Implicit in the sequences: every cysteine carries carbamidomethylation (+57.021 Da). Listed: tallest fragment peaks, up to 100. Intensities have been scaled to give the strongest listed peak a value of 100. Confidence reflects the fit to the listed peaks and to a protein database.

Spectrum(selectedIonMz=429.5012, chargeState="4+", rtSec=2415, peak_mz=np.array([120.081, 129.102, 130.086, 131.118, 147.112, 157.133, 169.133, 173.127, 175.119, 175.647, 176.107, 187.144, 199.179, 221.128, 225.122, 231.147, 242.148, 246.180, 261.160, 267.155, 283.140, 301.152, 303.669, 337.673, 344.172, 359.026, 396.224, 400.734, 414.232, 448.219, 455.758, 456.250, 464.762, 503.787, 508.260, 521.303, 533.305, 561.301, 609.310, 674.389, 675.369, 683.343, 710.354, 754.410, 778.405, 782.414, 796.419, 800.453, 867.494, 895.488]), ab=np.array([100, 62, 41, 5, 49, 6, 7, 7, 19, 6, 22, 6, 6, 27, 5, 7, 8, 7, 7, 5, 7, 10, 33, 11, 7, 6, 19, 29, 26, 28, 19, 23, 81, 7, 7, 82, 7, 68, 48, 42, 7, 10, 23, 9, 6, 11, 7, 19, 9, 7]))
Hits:
1) DGKIFILQARPETVK, 0.99
Modifications: none
Chemical formula: C78H131N21O22
Theoretical neutral mass: 1713.9778 Da
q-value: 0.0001
Measured neutral mass: 1713.976 Da
Order not fixed by the main ion series: D1-K3, A9-T13
What each peak is:
- 120.081: immonium F
- 129.102: y1-H2O
- 130.086: y1-NH3
- 147.112: y1
- 242.148: LQ internal
- 246.180: y2
- 261.160: IF internal
- 283.140: b3-H2O
- 301.152: b3
- 396.224: b4-H2O
- 400.734: y7²⁺
- 414.232: b4
- 455.758: y8-H2O²⁺
- 456.250: y8-NH3²⁺
- 464.762: y8²⁺
- 521.303: y9²⁺
- 533.305: a5
- 561.301: b5
- 674.389: b6
- 800.453: y7

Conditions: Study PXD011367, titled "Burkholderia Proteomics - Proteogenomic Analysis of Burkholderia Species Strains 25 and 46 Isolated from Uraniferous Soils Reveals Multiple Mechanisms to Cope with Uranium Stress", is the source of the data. Taxonomy: Burkholderia sp. H5.7(2011). Sample conditions: strain: SRS-46; genome: SAMN08567954; material: cells; treatment: untreated (no uranium); dose: 0 µM uranium; time: 1 day; medium: 4 M medium with 0.04% yeast extract. For digestion, trypsin was used. The instrument in this experiment was Q Exactive.